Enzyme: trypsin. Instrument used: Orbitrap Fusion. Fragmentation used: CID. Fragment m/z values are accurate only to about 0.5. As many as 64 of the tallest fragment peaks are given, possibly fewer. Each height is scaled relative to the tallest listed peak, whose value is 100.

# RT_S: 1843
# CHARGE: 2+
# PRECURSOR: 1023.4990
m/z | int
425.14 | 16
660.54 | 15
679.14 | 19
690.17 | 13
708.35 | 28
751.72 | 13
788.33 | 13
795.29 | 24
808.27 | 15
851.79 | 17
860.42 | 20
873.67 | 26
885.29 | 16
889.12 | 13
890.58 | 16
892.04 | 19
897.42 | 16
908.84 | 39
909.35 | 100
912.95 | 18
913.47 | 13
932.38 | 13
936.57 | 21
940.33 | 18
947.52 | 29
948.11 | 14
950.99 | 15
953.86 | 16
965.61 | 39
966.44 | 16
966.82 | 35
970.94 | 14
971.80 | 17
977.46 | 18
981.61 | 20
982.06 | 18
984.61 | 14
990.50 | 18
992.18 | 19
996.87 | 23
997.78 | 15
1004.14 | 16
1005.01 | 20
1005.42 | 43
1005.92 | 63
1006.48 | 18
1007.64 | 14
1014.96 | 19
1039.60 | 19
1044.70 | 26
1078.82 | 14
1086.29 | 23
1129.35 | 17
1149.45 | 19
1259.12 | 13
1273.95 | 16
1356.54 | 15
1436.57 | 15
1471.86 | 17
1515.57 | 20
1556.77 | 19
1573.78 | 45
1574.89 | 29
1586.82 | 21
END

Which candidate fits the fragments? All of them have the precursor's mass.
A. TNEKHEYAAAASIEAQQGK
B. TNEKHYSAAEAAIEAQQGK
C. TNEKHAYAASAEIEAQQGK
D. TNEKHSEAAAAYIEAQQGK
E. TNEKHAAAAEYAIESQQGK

Candidate D, TNEKHSEAAAAYIEAQQGK.

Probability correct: 99%
Peaks accounted for:
660.54 y6
936.57 y8
1573.78 y15
851.79 y16++
897.42 b8
1039.60 b10
1586.82 b15
1556.77 y15-NH3
1574.89 y15 M+1